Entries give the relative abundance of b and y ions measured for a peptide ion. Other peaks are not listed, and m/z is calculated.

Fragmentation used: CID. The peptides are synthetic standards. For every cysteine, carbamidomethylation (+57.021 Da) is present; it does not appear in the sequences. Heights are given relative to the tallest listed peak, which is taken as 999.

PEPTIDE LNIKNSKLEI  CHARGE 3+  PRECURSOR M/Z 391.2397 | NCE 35
132.102  83 [y1]
228.134  247 [b2]
235.160  8 [b4^2+]
261.145  10 [y2]
292.182  7 [b5^2+]
295.181  14 [y5^2+]
335.698  18 [b6^2+]
341.218  47 [b3]
352.203  29 [y6^2+]
374.229  64 [y3]
399.745  10 [b7^2+]
416.250  118 [y7^2+]
456.287  25 [b8^2+]
469.313  18 [b4]
472.792  717 [y8^2+]
502.324  25 [y4]
520.809  737 [b9^2+]
529.814  999 [y9^2+]
583.356  9 [b5]
589.356  36 [y5]
670.388  9 [b6]
703.398  41 [y6]
798.483  8 [b7]
831.493  6 [y7]
911.567  1 [b8]
944.578  1 [y8]

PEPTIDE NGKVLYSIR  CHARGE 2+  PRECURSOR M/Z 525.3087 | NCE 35
172.072  8 [b2]
175.119  47 [y1]
200.121  8 [b4^2+]
288.203  34 [y2]
300.167  133 [b3]
326.195  6 [y5^2+]
338.195  10 [b6^2+]
375.235  143 [y3]
399.235  370 [b4]
438.253  10 [b8^2+]
439.777  323 [y7^2+]
468.287  172 [y8^2+]
512.319  145 [b5]
538.298  329 [y4]
651.382  999 [y5]
675.382  62 [b6]
750.451  983 [y6]
762.414  22 [b7]
875.499  41 [b8]
878.546  23 [y7]
935.567  3 [y8]

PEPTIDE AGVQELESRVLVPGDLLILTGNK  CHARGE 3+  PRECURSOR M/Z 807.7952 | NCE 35
228.134  4 [b3]
261.156  23 [y2]
318.177  39 [y3]
323.200  3 [y6^2+]
356.193  19 [b4]
419.225  98 [y4]
436.284  6 [y8^2+]
485.235  14 [b5]
485.751  187 [b9^2+]
522.308  19 [y10^2+]
532.309  72 [y5]
535.285  306 [b10^2+]
570.835  999 [y11^2+]
591.828  738 [b11^2+]
598.320  24 [b6]
620.369  204 [y12^2+]
641.362  939 [b12^2+]
645.393  109 [y6]
676.911  71 [y13^2+]
689.888  89 [b13^2+]
718.399  154 [b14^2+]
726.445  65 [y14^2+]
727.362  61 [b7]
758.477  137 [y7]
775.912  85 [b15^2+]
814.394  39 [b8]
848.012  28 [y16^2+]
871.561  114 [y8]
888.996  190 [b17^2+]
945.538  172 [b18^2+]
969.075  26 [y18^2+]
970.495  68 [b9]
986.588  71 [y9]
1002.080  184 [b19^2+]
1033.596  51 [y19^2+]
1043.609  118 [y10]
1052.604  198 [b20^2+]
1069.564  131 [b10]
1081.115  69 [b21^2+]
1097.626  56 [y20^2+]
1138.136  102 [b22^2+]
1140.662  953 [y11]
1175.671  9 [y22^2+]
1182.648  158 [b11]
1239.731  191 [y12]
1281.716  460 [b12]
1352.815  31 [y13]
1378.769  2 [b13]
1451.883  7 [y14]

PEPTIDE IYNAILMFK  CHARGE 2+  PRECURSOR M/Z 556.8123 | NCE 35
277.155  267 [b2]
294.181  81 [y2]
361.717  2 [y6^2+]
391.198  88 [b3]
418.739  13 [y7^2+]
425.222  177 [y3]
462.235  129 [b4]
500.270  54 [y8^2+]
538.306  285 [y4]
575.319  73 [b5]
651.390  175 [y5]
688.403  97 [b6]
722.427  192 [y6]
819.443  64 [b7]
836.470  999 [y7]
966.512  44 [b8]
999.533  101 [y8]

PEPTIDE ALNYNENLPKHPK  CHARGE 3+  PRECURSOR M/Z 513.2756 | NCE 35
147.113  1 [y1]
185.128  89 [b2]
191.116  1 [y3^2+]
244.166  13 [y2]
255.163  1 [y4^2+]
299.171  33 [b3]
303.690  7 [y5^2+]
360.232  4 [y6^2+]
381.224  7 [y3]
417.253  17 [y7^2+]
462.235  15 [b4]
481.775  29 [y8^2+]
538.796  129 [y9^2+]
576.278  3 [b5]
579.301  1 [b10^2+]
606.372  10 [y5]
620.328  165 [y10^2+]
647.831  12 [b11^2+]
677.349  999 [y11^2+]
696.357  4 [b12^2+]
705.320  10 [b6]
719.456  2 [y6]
733.891  22 [y12^2+]
819.363  2 [b7]
833.499  2 [y7]
932.447  2 [b8]
962.542  1 [y8]
1076.585  1 [y9]
1157.595  1 [b10]